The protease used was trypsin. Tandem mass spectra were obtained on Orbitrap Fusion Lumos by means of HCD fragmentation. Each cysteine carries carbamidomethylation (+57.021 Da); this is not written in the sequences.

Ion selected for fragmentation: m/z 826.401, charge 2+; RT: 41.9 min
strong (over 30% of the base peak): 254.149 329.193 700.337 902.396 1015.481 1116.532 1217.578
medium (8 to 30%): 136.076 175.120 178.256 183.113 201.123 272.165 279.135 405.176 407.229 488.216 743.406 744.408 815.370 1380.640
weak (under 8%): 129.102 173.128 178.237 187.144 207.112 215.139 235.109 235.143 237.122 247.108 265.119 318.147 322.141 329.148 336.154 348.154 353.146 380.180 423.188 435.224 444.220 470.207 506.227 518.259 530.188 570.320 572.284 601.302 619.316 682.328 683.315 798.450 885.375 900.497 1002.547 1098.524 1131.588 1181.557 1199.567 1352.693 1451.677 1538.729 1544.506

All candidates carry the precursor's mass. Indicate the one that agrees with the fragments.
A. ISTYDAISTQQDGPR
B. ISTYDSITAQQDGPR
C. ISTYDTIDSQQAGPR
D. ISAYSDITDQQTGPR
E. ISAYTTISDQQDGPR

E, namely ISAYTTISDQQDGPR. Matched b and y ions stand at 9 for A, 9 for B, 6 for C, 9 for D and 16 for E.

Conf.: 0.99
Matched peaks: 175.120: y1, 329.193: y3, 444.220: y4, 572.284: y5, 700.337: y6, 815.370: y7, 902.396: y8, 1015.481: y9, 1116.532: y10, 1217.578: y11, 1451.677: y13, 1538.729: y14, 201.123: b2, 272.165: b3, 435.224: b4, 1380.640: b13, 682.328: y6-H2O, 683.315: y6-NH3, 885.375: y8-NH3, 1098.524: y10-H2O, 1199.567: y11-H2O, 183.113: b2-H2O, 254.149: b3-H2O, 518.259: b5-H2O, 619.316: b6-H2O, 173.128: a2, 407.229: a4, 187.144: int(TI-CO), 207.112: int(AY-CO), 215.139: int(TI), 235.109: int(AY), 237.122: int(YT-CO), 247.108: int(YT-H2O), 265.119: int(YT), 318.147: int(AYT-H2O), 322.141: int(SAY), 336.154: int(AYT), 423.188: int(SAYT), 136.076: imm. Y